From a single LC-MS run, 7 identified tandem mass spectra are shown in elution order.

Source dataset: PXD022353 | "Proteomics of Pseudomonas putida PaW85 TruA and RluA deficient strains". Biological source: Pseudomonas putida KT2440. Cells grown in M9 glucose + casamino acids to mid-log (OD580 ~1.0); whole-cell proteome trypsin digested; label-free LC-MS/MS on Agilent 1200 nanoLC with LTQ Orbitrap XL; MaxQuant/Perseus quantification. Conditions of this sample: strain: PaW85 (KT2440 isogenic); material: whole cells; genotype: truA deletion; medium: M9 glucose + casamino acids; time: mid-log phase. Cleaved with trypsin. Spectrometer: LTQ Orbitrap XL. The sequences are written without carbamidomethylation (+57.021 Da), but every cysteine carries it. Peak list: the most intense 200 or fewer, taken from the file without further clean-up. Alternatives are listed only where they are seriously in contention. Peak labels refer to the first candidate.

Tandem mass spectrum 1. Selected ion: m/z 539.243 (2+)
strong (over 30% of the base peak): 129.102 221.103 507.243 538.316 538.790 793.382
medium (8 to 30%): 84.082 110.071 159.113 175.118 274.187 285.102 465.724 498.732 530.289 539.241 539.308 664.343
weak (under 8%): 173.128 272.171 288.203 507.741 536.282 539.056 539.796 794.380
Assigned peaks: 175.118 is y1+ +R, 272.171 is y2+ +P, 536.282 is y4+ +YT, 664.343 is y5+ +Q, 793.382 is y6+ +E, 465.724 is y7++ +H, 285.102 is b2+ +M(+15.99)H, 221.103 is b2-CH4SO+, 507.243 is precursor-CH4SO++, 539.241 is precursor++, 110.071 is imm(H), 507.741 is precursor-CH4SO++ isotope, 794.380 is y6+ isotope
Shortlist: {"M(+15.99)HEQYTPR": "confident, 99%"}
Mods: oxidation on M1
Source protein: Leucine--tRNA ligase (leuS, Q88DN1)

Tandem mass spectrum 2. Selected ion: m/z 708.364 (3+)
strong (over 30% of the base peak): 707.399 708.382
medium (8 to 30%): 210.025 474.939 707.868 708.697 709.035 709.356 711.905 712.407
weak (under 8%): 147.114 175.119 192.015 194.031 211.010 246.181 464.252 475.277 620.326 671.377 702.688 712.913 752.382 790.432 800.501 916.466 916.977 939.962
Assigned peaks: 147.114 is y1+ +K, 246.181 is y2+ +V, 620.326 is y6+, 790.432 is y8+ +GI, 464.252 is y9++ +H, 916.466 is y17++, 752.382 is b13++, 702.688 is precursor-NH3+++
Shortlist: {"YKEAKESFNVHGISTGEVK": "fairly confident, 90%"}
Mods: none

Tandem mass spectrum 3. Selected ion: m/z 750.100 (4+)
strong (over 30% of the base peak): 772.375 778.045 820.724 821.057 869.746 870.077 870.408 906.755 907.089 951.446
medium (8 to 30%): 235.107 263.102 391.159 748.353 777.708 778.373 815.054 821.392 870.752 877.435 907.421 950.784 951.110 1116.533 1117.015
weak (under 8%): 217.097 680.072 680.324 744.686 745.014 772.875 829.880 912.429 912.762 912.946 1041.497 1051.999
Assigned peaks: 748.353 is y7+, 772.375 is y14++, 829.880 is y15++ +D, 1051.999 is y19++, 1116.533 is y20++ +E, 744.686 is y20+++, 777.708 is y21+++ +V, 820.724 is y22+++ +E, 869.746 is y23+++ +F, 912.429 is y24+++ +Q, 950.784 is y25+++ +D, 263.102 is b2+ +FD, 391.159 is b3+ +Q, 1117.015 is b19-NH3++, 235.107 is a2+, 745.014 is y20+++ isotope, 772.875 is y14++ isotope, 778.045 is y21+++ isotope, 778.373 is y21+++ 2nd isotope, 821.057 is y22+++ isotope, 821.392 is y22+++ 2nd isotope, 870.077 is y23+++ isotope, 870.408 is y23+++ 2nd isotope, 912.762 is y24+++ isotope
Shortlist: {"FDQFEVETTNKDGLREPQDSNSTSPR": "fairly confident, 90%"}
Mods: none
Source protein: Outer membrane ferric siderophore receptor (PP_0267, Q88R67)

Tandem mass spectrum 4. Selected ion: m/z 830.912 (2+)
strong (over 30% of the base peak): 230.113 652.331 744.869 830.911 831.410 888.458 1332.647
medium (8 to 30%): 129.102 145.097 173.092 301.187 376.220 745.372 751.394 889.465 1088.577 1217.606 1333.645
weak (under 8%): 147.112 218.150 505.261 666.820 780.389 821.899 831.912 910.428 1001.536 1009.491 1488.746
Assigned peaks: 147.112 is y1+ +K, 218.150 is y2+ +A, 376.220 is y4+ +GT, 505.261 is y5+ +E, 652.331 is y6+ +F, 751.394 is y7+ +V, 888.458 is y8+ +H, 1001.536 is y9+ +I, 1088.577 is y10+ +S, 1217.606 is y11+ +E, 1332.647 is y12+ +D, 666.820 is y12++, 1488.746 is y14+ +GV, 744.869 is y14++, 780.389 is y15++ +A, 173.092 is b2+ +TA, 230.113 is b3+ +G, 910.428 is b9+, 1009.491 is b10+ +V, 129.102 is y1-H2O+, 301.187 is y3-H2O+, 145.097 is a2+, 821.899 is precursor-H2O++, 830.911 is precursor++, 745.372 is y14++ isotope, 831.410 is precursor++ isotope, 831.912 is precursor++ 2nd isotope, 889.465 is y8+ isotope, 1333.645 is y12+ isotope
Shortlist: {"TAGVDESIHVFEGTAK": "confident, 99%"}
Mods: none
Source protein: Dihydroxy-acid dehydratase (ilvD, Q88CQ2)

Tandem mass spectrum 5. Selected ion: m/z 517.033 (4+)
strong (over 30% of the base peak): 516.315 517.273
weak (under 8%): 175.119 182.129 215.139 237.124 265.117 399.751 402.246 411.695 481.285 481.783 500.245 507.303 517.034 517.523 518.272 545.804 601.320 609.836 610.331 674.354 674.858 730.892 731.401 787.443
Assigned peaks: 175.119 is y1+ +R, 399.751 is y7++, 481.285 is y8++ +Y, 545.804 is y9++ +E, 609.836 is y10++ +Q, 674.354 is y11++ +E, 730.892 is y12++ +L, 787.443 is y13++ +L, 601.320 is y10-NH3++, 517.034 is precursor++++, 215.139 is IT internal, 237.124 is TY-CO internal, 265.117 is TY internal, 481.783 is y8++ isotope, 674.858 is y11++ isotope
Shortlist: {"GGITYLLEQEYGISLPRR": "fairly confident, 90%"}
Mods: none
Source protein: 2-isopropylmalate synthase (leuA, Q88P28)

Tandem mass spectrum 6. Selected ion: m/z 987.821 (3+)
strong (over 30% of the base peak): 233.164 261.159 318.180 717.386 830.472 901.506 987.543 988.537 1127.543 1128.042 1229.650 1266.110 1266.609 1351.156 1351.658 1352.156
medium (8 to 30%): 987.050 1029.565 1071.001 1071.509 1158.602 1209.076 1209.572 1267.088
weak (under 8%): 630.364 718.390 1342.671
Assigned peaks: 630.364 is y5+, 717.386 is y6+ +S, 830.472 is y7+ +L, 901.506 is y8+ +A, 1029.565 is y9+ +Q, 1158.602 is y10+ +E, 1229.650 is y11+ +A, 1071.001 is y19++, 1127.543 is y20++ +I, 1209.076 is y21++ +Y, 1266.110 is y22++ +N, 1351.156 is y24++ +GL, 261.159 is b2+ +FL, 318.180 is b3+ +G, 233.164 is a2+, 718.390 is y6+ isotope, 1071.509 is y19++ isotope, 1128.042 is y20++ isotope, 1209.572 is y21++ isotope, 1266.609 is y22++ isotope, 1351.658 is y24++ isotope, 1352.156 is y24++ 2nd isotope
Shortlist: {"FLGLNYIDSNSHEELAEQALSLNEVR": "confident, 99%"}
Mods: none
Source protein: Uncharacterized protein (PP_5651, A0A140FWK1)

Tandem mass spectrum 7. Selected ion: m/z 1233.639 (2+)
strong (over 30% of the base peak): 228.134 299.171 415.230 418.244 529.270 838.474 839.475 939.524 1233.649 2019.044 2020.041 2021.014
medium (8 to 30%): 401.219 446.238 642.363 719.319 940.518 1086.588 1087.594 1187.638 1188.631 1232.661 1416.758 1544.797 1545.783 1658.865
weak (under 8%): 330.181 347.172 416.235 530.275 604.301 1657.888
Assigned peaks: 415.230 is y4+, 529.270 is y5+ +N, 642.363 is y6+ +I, 838.474 is y8+ +PV, 939.524 is y9+ +T, 1086.588 is y10+ +F, 1187.638 is y11+ +T, 1544.797 is y14+ +EDL, 1657.888 is y15+ +L, 228.134 is b3+ +AGV, 299.171 is b4+ +A, 416.235 is y4+ isotope, 530.275 is y5+ isotope, 839.475 is y8+ isotope, 1087.594 is y10+ isotope, 1188.631 is y11+ isotope
Shortlist: {"AGVAYPSYLEDLTFTPVINPNGK": "fairly confident, 90%"}
Mods: none